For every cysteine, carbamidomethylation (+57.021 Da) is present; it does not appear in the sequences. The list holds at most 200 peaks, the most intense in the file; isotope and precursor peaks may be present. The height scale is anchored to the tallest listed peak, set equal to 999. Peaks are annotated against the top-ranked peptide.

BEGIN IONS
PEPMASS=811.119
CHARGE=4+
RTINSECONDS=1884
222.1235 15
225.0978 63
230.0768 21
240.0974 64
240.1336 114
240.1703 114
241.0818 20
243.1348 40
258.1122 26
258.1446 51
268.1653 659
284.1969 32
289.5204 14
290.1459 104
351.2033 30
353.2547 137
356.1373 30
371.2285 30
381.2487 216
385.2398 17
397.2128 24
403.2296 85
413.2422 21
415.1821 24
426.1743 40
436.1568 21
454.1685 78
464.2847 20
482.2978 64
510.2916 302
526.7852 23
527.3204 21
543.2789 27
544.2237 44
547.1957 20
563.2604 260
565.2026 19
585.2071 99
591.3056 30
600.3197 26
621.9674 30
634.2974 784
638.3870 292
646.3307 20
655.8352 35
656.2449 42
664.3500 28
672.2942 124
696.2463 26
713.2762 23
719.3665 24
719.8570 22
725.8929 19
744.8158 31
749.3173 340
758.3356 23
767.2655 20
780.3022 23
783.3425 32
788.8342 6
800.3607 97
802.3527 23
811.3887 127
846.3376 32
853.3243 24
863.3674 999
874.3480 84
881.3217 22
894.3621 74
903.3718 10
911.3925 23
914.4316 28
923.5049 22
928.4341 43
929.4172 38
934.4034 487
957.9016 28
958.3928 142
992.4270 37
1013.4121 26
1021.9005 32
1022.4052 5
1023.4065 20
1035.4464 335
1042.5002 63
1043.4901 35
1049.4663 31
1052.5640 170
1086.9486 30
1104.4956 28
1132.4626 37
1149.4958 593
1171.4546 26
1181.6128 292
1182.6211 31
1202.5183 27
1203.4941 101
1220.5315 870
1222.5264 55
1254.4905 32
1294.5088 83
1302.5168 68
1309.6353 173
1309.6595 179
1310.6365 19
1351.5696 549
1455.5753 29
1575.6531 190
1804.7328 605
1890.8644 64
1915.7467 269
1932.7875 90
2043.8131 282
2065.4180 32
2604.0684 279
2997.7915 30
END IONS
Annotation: 290.15 (y2 +DR); 403.23 (y3 +I); 563.26 (y4 +C); 634.30 (y5 +A); 749.32 (y6 +D); 863.37 (y7 +N); 934.40 (y8 +A); 1035.45 (y9 +T); 1149.50 (y10 +N); 1220.53 (y11 +A); 1351.57 (y12 +M); 744.82 (y13 2+ +H); 1575.65 (y14 +S); 1804.73 (y17 +GGD); 1932.79 (y18 +Q); 2604.07 (y24); 911.39 (y25 3+ +K); 268.17 (b3 +PGI); 381.25 (b4 +L); 510.29 (b5 +E); 638.39 (b6 +K); 1052.56 (b10); 526.79 (b10 2+); 1181.61 (b11 +E); 591.31 (b11 2+); 1309.66 (b12 +Q); 719.37 (b13 2+ +Q); 1890.86 (b18); 846.34 (y7-NH3); 1132.46 (y10-NH3); 1202.52 (y11-H2O); 1203.49 (y11-NH3); 894.36 (y17-NH3 2+); 1915.75 (y18-NH3); 957.90 (y18-H2O 2+); 958.39 (y18-NH3 2+); 2043.81 (y19-NH3); 646.33 (b12-H2O 2+); 240.17 (a3); 353.25 (a4); 482.30 (a5); 225.10 (int(SH)); 230.08 (int(ND)); 240.13 (int(EK-H2O)); 243.13 (int(LE)); 258.14 (int(EK)); 284.20 (int(GIL)); 356.14 (int(SHM)); 371.23 (int(LEK)); 413.24 (int(GILE)); 415.18 (int(PSTE)); 544.22 (int(PSTEE)); 1182.62 (b11 M+1)
Rank 1: PGILEKPSTEEQQGGDSHMANTANDACIDR, probability 0.99
Modified residues: only the fixed ones; Elemental formula: C130H209N41O52S2; Cleavages seen: 21 of 29; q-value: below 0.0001; From protein: Phenol 2-monooxygenase (SMACR_00407, A0A8S8ZWK0); Specificity: one end was not made by the enzyme

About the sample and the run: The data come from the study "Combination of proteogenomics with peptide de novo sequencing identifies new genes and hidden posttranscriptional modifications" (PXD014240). The sample was prepared from Sordaria macrospora. Proteins were subjected to digestion with trypsin.